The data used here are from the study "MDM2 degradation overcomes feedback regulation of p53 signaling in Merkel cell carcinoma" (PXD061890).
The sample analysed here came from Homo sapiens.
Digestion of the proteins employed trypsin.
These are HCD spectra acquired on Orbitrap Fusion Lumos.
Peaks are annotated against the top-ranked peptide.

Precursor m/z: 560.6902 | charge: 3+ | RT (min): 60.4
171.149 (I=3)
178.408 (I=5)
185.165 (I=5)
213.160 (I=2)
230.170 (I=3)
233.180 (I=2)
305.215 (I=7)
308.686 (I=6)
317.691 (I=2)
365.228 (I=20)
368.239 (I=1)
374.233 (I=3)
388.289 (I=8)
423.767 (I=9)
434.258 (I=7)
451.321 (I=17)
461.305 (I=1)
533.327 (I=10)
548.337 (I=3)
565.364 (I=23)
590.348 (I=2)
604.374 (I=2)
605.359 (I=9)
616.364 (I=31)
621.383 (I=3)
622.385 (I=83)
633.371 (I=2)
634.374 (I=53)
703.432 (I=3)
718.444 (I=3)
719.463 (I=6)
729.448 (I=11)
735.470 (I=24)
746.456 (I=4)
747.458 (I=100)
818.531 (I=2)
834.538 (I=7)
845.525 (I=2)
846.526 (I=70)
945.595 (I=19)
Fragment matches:
185.165 IV-CO internal
213.160 IV internal
305.215 tag ion
368.239 y4(2+)
434.258 b1
451.321 y1
533.327 b2
548.337 y2-NH3
565.364 y2
604.374 y3-H2O
605.359 y3-NH3
616.364 b3-H2O
622.385 y3
634.374 b3
718.444 y4-NH3
719.463 a4
729.448 b4-H2O
735.470 y4
747.458 b4
818.531 a5
834.538 y5
846.526 b5
945.595 b6
Candidates, best first:
#1 (+304.21)-EVTIVVLGNK(+304.21) (99%)
Molecular formula: C64[13C]14H136N14[15N]4O21
Share of listed intensity explained: 86%
Species: Homo sapiens
Neutral mass: 1679.049 Da
Residues whose order the peaks leave open: none